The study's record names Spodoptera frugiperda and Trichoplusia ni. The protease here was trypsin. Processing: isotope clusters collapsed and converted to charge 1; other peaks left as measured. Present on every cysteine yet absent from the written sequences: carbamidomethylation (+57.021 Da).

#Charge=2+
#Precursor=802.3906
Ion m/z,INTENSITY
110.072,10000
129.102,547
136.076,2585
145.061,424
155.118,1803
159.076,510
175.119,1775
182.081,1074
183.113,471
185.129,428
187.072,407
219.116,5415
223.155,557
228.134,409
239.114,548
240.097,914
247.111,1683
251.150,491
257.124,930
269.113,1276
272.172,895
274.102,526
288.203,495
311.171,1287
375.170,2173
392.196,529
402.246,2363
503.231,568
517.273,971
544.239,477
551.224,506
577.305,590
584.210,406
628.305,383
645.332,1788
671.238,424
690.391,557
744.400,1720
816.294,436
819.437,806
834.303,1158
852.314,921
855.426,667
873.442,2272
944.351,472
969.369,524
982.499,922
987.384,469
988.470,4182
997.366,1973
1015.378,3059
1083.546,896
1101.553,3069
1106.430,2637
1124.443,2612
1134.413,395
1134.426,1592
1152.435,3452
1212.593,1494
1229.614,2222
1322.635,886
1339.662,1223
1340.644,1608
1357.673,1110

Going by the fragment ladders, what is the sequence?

The precursor at m/z 802.3906 with charge 2+ has a neutral mass of 1602.767 Da.

y series (read from the C-terminus; start 19.018, water plus a proton):
y1 175.119: +156.101 = R
y2 288.203: +113.084 = L/I
y3 402.246: +114.043 = N
y4 517.273: +115.027 = D
y5 645.332: +128.059 = Q
y6 744.400: +99.068 = V
y7 873.442: +129.042 = E
y8 988.470: +115.028 = D
y9 1101.553: +113.083 = L/I
y10 1229.614: +128.061 = Q
y11 1357.673: +128.059 = Q
What is left from the last y ion to MH+: 246.10 = a gap consistent with M(+15.99) + V

b ions in order from the N-terminus, measured from a proton (1.007):
b2 247.111: +246.104 = a gap consistent with M(+15.99) + V
b3 375.170: +128.059 = Q
b4 503.231: +128.061 = Q

That gives <gap 246.104>QQLDEVQDNLR; these steps do not settle the rest. Each L may be isoleucine.

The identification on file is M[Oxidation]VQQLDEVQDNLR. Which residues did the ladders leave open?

246.104 = M[Oxidation]V (calculated 246.104)
The whole peptide comes to 1602.767 Da, against 1602.767 measured.

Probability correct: 0.99
Labelled peaks:
219.116  a2
988.470  y8
1101.553  y9
402.246  y3
873.442  y7
1229.614  y10
375.170  b3
645.332  y5
175.119  y1
744.400  y6
247.111  b2
1340.644  y11-NH3
1212.593  y10-NH3
311.171  b3-CH4SO
1339.662  y11-H2O
1357.673  y11
517.273  y4
257.124  internal-QQ
1083.546  y9-H2O
855.426  y7-H2O
503.231  b4
288.203  y2
183.113  b2-CH4SO
228.134  internal-VQ
628.305  y5-NH3